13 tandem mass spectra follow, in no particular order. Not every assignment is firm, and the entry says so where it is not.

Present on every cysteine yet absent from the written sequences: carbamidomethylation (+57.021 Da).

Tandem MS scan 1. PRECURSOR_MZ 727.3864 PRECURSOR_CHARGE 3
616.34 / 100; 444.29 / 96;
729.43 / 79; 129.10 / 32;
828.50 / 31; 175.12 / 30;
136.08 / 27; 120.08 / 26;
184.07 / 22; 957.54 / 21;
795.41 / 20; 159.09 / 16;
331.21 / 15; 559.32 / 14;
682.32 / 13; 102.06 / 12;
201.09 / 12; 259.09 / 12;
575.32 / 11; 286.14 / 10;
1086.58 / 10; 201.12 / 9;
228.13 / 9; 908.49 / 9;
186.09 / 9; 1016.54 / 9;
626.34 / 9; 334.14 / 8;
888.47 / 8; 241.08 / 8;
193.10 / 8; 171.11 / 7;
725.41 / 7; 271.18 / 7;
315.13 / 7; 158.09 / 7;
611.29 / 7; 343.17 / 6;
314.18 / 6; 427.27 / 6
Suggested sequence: GYKFDAILGGAEEVLGDLGVR selected as M+1 [99%]
Protein: Acyl-CoA dehydrogenase (acd-2, Q1K6J3)
Position in protein: 488-508
Ion assignments: 102.06 [imm(E)]; 120.08 [imm(F)]; 136.08 [imm(Y)]; 158.09 [y1-NH3]; 171.11 [internal-LG]; 175.12 [y1]; 186.09 [internal-GGA]; 193.10 [a2]; 201.09 [internal-AE]; 228.13 [internal-LGG]; 241.08 [internal-EE-H2O]; 259.09 [internal-EE]; 286.14 [internal-LGD]; 314.18 [y3-NH3]; 315.13 [internal-GGAE]; 331.21 [y3]; 334.14 [internal-FDA]; 427.27 [y4-NH3]; 444.29 [y4]; 559.32 [y5]; 611.29 [b5]; 616.34 [y6]; 682.32 [b6]; 729.43 [y7]; 795.41 [b7]; 828.50 [y8]; 908.49 [b8]; 957.54 [y9]; 1086.58 [y10]

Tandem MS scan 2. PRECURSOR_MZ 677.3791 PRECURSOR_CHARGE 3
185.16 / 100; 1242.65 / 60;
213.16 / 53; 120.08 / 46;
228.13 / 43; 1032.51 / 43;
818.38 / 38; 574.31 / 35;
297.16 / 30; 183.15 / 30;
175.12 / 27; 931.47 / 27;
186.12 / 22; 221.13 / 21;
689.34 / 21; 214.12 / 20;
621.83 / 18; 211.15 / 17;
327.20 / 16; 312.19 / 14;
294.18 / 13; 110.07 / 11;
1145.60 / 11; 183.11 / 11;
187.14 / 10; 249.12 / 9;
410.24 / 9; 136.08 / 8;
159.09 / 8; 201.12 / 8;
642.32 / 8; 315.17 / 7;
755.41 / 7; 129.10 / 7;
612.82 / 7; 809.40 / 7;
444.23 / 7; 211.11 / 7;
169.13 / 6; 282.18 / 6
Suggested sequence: LVINVTFPLTIEDYVHR selected as M+1 [95%]
Protein: ATP-dependent RNA helicase dbp-3 (dbp-3, Q7S5R1)
Position in protein: 521-537
Ion assignments: 110.07 [imm(H)]; 120.08 [imm(F)]; 136.08 [imm(Y)]; 175.12 [y1]; 183.11 [internal-VT-H2O]; 183.15 [internal-PL-CO]; 185.16 [a2]; 186.12 [internal-NV-CO]; 201.12 [internal-VT]; 211.15 [internal-PL]; 213.16 [b2]; 214.12 [internal-NV]; 221.13 [internal-TF-CO]; 228.13 [internal-IN]; 249.12 [internal-TF]; 297.16 [internal-NVT-H2O]; 315.17 [internal-NVT]; 327.20 [internal-VIN]; 574.31 [y4]; 612.82 [y10-H2O++]; 621.83 [y10++]; 689.34 [y5]; 818.38 [y6]; 931.47 [y7]; 1032.51 [y8]; 1145.60 [y9]; 1242.65 [y10]

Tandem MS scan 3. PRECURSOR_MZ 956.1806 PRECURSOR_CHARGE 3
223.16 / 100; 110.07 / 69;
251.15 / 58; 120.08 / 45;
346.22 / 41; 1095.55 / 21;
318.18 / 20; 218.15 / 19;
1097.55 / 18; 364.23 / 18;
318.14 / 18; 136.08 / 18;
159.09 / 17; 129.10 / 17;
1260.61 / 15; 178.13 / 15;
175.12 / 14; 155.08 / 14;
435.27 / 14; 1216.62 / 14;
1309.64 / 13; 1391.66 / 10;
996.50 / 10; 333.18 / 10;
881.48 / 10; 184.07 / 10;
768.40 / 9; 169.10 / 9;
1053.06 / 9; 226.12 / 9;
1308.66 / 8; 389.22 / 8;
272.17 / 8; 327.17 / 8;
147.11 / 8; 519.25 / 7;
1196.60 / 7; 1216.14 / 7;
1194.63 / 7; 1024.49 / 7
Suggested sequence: HIIAPAGTPIEERPPIPSLDELWDAK selected as M+1 [90%]
Protein: Small ribosomal subunit protein uS17m (mrps17, Q7S4E0)
Position in protein: 89-114
Ion assignments: 110.07 [imm(H)]; 129.10 [y1-H2O]; 147.11 [y1]; 159.09 [imm(W)]; 169.10 [internal-AP]; 218.15 [y2]; 223.16 [a2]; 226.12 [internal-PAG]; 251.15 [b2]; 327.17 [internal-PAGT]; 333.18 [y3]; 346.22 [b3-H2O]; 364.23 [b3]; 435.27 [b4]; 519.25 [y4]; 1216.14 [y22++]

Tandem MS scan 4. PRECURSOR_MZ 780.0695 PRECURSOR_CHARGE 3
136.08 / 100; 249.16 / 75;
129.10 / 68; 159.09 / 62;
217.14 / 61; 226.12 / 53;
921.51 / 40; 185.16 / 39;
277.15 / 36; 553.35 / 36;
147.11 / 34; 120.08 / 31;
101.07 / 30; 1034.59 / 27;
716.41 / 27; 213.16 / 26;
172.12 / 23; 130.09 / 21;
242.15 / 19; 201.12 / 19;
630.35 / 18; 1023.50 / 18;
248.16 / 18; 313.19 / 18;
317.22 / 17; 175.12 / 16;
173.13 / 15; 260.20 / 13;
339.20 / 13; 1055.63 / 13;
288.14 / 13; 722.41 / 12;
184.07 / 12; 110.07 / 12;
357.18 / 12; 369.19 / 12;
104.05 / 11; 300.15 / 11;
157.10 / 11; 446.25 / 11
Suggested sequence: YLLQDKPNGTALSDDFIEGLK selected as M+1 [55%] / YLLQDKPN[Deamidated]GTALSDDFIEGLK [30%] / none of these [15%]
Protein: Amidohydrolase (NCU03605, Q1K7S0)
Position in protein: 239-259
Ion assignments for the leading candidate: 101.07 [imm(Q)]; 120.08 [imm(F)]; 129.10 [y1-H2O]; 130.09 [y1-NH3]; 136.08 [imm(Y)]; 147.11 [y1]; 249.16 [a2]; 260.20 [y2]; 277.15 [b2]; 300.15 [internal-IEG]; 317.22 [y3]; 357.18 [internal-LQD]; 1023.50 [y9]

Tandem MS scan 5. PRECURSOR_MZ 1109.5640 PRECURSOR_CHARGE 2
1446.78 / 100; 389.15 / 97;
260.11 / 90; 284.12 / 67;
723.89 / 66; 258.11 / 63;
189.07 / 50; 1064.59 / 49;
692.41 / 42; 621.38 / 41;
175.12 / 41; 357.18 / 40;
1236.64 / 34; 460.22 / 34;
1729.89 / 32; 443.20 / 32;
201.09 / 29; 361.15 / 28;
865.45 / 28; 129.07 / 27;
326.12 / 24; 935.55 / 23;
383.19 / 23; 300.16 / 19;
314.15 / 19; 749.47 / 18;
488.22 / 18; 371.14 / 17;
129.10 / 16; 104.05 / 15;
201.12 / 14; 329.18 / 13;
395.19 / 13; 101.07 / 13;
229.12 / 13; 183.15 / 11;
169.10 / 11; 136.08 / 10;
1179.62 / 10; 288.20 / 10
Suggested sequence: MGAEVPADPLGDEWKGYILR selected as M+1 [99%]
Protein: 40S ribosomal protein S6 (NCU08502, V5INQ2)
Position in protein: 32-51
Ion assignments: 101.07 [internal-GA-CO]; 104.05 [imm(M)]; 129.07 [internal-GA]; 136.08 [imm(Y)]; 169.10 [internal-PA]; 175.12 [y1]; 189.07 [b2]; 201.09 [internal-AE]; 201.12 [internal-EV-CO]; 229.12 [internal-EV]; 258.11 [internal-GAE]; 260.11 [b3]; 284.12 [internal-PAD]; 288.20 [y2]; 300.16 [internal-AEV]; 357.18 [internal-GAEV]; 361.15 [a4]; 371.14 [b4-H2O]; 383.19 [internal-VPAD]; 389.15 [b4]; 460.22 [a5]; 488.22 [b5]; 621.38 [y5]; 723.89 [y12++]; 749.47 [y6]; 865.45 [y15++]; 935.55 [y7]; 1064.59 [y8]; 1179.62 [y9]; 1236.64 [y10]; 1446.78 [y12]; 1729.89 [y15]

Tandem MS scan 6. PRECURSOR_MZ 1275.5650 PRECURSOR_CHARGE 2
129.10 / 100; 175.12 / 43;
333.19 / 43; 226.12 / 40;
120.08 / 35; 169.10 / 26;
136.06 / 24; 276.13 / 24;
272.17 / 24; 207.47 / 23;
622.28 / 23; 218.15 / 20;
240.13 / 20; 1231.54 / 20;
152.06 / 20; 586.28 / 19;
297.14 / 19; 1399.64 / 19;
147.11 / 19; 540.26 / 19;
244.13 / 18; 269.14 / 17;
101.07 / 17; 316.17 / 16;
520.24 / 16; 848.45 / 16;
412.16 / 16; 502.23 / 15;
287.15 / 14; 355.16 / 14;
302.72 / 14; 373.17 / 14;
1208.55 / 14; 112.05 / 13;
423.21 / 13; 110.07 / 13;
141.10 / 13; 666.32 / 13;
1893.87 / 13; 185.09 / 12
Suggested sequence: QWDKPAFETSS[Phospho]LNENVSSDASR selected as M+2 [25%] / QWDKPAFETS[Phospho]SLNENVSSDASR selected as M+2 [15%] / TTSTFQFPAAPAPGS[Phospho]SEKSEDDAK selected as M+1 [10%] / QWDKPAFET[Phospho]SSLNENVSSDASR selected as M+2 [5%] / none of these [45%]
Ion assignments for the leading candidate: 101.07 [a1]; 120.08 [imm(F)]; 175.12 [y1]; 287.15 [a2]; 297.14 [b2-H2O]; 316.17 [y3-NH3]; 333.19 [y3]; 412.16 [b3-H2O]; 540.26 [b4-H2O]; 622.28 [y6]

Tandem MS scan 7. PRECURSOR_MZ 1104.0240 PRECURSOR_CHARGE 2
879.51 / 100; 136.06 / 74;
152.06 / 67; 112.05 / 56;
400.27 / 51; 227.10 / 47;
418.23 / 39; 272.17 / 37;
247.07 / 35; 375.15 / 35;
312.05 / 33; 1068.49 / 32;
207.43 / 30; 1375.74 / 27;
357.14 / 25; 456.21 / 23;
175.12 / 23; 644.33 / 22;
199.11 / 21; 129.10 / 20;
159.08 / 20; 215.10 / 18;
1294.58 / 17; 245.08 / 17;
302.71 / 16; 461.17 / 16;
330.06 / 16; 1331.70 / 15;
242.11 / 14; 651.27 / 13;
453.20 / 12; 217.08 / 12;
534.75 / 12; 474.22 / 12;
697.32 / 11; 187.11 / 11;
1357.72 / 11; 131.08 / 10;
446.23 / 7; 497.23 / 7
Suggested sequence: SATDVSTAPTQTS[Phospho]PPGLDKPR selected as M+1 [80%] / none of these [20%]
Ion assignments: 131.08 [a2]; 159.08 [b2]; 175.12 [y1]; 242.11 [b3-H2O]; 272.17 [y2]; 357.14 [b4-H2O]; 375.15 [b4]; 400.27 [y3]; 446.23 [a5]; 456.21 [b5-H2O]; 474.22 [b5]; 879.51 [y8]; 1375.74 [y13-H3PO4]

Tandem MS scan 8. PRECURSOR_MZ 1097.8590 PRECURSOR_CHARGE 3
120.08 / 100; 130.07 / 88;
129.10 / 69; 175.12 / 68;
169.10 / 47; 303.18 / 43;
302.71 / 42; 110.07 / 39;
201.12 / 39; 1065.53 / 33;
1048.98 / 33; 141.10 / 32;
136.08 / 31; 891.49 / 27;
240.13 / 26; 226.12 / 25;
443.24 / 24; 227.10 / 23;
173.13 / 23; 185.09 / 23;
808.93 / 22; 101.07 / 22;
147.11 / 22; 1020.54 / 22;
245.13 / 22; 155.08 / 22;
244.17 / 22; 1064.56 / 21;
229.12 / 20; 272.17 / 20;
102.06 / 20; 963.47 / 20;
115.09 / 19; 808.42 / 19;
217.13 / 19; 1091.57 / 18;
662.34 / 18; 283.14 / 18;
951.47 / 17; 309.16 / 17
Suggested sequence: TSRPSPSHTPFKS[Phospho]PSPGIEQAEGSASTLLSR selected as M+2 [25%] / TSRPSPSHTPFKSPS[Phospho]PGIEQAEGSASTLLSR selected as M+2 [25%] / none of these [50%]
Ion assignments for the leading candidate: 101.07 [imm(Q)]; 102.06 [imm(E)]; 110.07 [imm(H)]; 120.08 [imm(F)]; 175.12 [y1]; 662.34 [b12++]; 808.42 [y16++]; 891.49 [y9]; 951.47 [b9]; 1020.54 [y10]; 1064.56 [precursor-H3PO4+++]; 1091.57 [y11]

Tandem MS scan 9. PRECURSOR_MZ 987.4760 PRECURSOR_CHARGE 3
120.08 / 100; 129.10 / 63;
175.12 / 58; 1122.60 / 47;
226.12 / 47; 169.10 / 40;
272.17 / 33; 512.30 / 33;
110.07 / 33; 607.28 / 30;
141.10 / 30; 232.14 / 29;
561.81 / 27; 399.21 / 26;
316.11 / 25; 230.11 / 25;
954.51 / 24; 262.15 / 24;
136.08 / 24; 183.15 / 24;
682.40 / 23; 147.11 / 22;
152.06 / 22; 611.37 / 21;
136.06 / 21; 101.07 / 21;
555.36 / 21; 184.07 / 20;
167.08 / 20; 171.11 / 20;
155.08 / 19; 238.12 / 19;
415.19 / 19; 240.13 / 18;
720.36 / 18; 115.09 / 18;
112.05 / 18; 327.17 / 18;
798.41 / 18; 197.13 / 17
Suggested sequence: S[Phospho]KMTPTAVPGGVTAVGGNGVMNGHGVVGDGR selected as M+1 [30%] / S[Phospho]KMTPTAVPGGVTAVGGNGVMN[Deamidated]GHGVVGDGR [5%] / none of these [65%]
Ion assignments for the leading candidate: 110.07 [imm(H)]; 175.12 [y1]; 232.14 [y2]; 798.41 [b8-H3PO4]

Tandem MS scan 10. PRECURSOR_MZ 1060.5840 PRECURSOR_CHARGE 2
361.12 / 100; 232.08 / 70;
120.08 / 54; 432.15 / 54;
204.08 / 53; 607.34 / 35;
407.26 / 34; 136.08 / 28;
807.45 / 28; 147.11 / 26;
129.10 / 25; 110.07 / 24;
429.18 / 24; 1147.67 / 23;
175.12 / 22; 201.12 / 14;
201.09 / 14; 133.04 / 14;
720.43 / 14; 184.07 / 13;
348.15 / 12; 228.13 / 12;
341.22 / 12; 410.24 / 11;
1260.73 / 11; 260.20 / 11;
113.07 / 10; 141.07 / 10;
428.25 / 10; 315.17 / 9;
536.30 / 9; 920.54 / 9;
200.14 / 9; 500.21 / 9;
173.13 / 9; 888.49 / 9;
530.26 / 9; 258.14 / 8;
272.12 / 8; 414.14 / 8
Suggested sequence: CAEALSNLLNLLSIAEFIK selected as M+1 [95%]
Protein: U3 small nucleolar RNA-associated protein 10 (rbg-5, Q7RZM8)
Position in protein: 1246-1264
Ion assignments: 120.08 [imm(F)]; 129.10 [y1-H2O]; 133.04 [a1]; 147.11 [y1]; 200.14 [internal-NL-CO]; 201.09 [internal-AE]; 201.12 [internal-LS]; 204.08 [a2]; 228.13 [internal-NL]; 232.08 [b2]; 260.20 [y2]; 272.12 [internal-AEA]; 315.17 [internal-LSN]; 341.22 [internal-NLL]; 348.15 [internal-AEF]; 361.12 [b3]; 407.26 [y3]; 414.14 [b4-H2O]; 432.15 [b4]; 536.30 [y4]; 607.34 [y5]; 720.43 [y6]; 807.45 [y7]; 920.54 [y8]; 1147.67 [y10]

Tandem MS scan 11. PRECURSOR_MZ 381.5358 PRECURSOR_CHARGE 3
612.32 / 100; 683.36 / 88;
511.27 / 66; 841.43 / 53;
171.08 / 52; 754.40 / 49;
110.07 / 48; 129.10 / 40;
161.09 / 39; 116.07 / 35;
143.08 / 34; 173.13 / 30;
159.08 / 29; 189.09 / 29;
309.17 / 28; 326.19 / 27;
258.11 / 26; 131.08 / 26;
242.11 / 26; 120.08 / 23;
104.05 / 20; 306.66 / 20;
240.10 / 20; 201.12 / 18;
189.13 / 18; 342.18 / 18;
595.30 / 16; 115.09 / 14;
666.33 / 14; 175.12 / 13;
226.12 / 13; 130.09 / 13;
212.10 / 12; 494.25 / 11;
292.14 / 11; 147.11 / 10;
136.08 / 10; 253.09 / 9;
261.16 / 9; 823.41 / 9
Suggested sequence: ISTSAATGQHR[Methyl] [90%]
Protein: Woronin body major protein (hex-1, P87252)
Position in protein: 58-68
Ion assignments: 110.07 [imm(H)]; 115.09 [internal-AA-CO]; 131.08 [internal-SA-CO]; 143.08 [internal-AA]; 159.08 [internal-SA]; 161.09 [internal-ST-CO]; 171.08 [internal-ST-H2O]; 173.13 [a2]; 189.09 [internal-ST]; 189.13 [y1]; 201.12 [b2]; 306.66 [y5++]; 309.17 [y2-NH3]; 326.19 [y2]; 342.18 [y6++]; 494.25 [y4-NH3]; 511.27 [y4]; 595.30 [y5-NH3]; 612.32 [y5]; 666.33 [y6-NH3]; 683.36 [y6]; 754.40 [y7]; 841.43 [y8]

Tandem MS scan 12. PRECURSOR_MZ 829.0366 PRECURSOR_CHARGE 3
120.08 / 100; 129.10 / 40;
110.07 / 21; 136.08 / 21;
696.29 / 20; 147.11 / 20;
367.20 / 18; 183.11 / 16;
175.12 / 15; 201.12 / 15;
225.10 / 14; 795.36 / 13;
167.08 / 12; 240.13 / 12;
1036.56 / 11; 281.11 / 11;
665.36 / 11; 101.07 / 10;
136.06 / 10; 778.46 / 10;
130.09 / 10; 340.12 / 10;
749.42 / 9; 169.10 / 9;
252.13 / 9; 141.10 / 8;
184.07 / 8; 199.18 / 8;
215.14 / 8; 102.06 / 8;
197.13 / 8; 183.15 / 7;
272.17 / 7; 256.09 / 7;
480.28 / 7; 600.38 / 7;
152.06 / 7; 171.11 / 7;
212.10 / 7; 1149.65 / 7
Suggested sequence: SHDLGGEVAS[Phospho]ASDGDDLLNALGYK selected as M+1 [50%] / SHDLGGEVASAS[Phospho]DGDDLLNALGYK selected as M+1 [40%]
Protein: Amino acid permease (NCU05776, V5IKP7)
Position in protein: 24-47
Ion assignments for the leading candidate: 102.06 [imm(E)]; 110.07 [imm(H)]; 129.10 [y1-H2O]; 130.09 [y1-NH3]; 136.08 [imm(Y)]; 147.11 [y1]; 225.10 [b2]; 340.12 [b3]; 367.20 [y3]; 480.28 [y4]; 665.36 [y6]; 696.29 [b7]; 778.46 [y7]; 795.36 [b8]

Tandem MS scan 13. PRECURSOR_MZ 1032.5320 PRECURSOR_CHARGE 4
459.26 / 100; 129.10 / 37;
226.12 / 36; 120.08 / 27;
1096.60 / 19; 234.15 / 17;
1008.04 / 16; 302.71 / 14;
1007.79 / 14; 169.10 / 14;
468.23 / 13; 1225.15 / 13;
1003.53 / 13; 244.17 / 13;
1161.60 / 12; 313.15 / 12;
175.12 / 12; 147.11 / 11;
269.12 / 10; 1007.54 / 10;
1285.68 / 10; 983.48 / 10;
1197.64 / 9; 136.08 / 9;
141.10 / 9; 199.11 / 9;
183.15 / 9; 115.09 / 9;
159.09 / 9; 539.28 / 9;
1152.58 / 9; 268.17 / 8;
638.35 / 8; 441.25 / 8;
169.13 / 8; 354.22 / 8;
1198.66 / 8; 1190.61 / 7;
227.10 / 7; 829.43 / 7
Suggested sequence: ARGNS[Phospho]TASTTLPIQQRPATATTNKPNGITPAVAEAVPQSK selected as M+2 [20%] / ARGNSTAS[Phospho]TTLPIQQRPATATTNKPNGITPAVAEAVPQSK selected as M+2 [10%] / ARGNSTASTT[Phospho]LPIQQRPATATTNKPNGITPAVAEAVPQSK selected as M+2 [5%] / ARGNSTAST[Phospho]TLPIQQRPATATTNKPNGITPAVAEAVPQSK selected as M+2 [5%] / none of these [60%]
Ion assignments for the leading candidate: 129.10 [y1-H2O]; 147.11 [y1]; 234.15 [y2]; 268.17 [internal-PAV]; 269.12 [internal-PNG]; 313.15 [internal-PQS]; 441.25 [y4-H2O]; 459.26 [y4]; 468.23 [b5-H3PO4]; 539.28 [internal-PAVAEA]; 829.43 [y8]; 1003.53 [y20-NH3++]; 1007.54 [precursor-H3PO4++++]; 1007.79 [precursor-H3PO4++++ iso1]; 1008.04 [precursor-H3PO4++++ iso2]; 1096.60 [y11]; 1197.64 [y12]; 1225.15 [b24-H3PO4++]

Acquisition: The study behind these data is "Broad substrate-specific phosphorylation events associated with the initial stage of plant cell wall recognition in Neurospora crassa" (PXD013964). The material is from Neurospora crassa. The peptides result from digestion with trypsin. These spectra were measured on Q Exactive.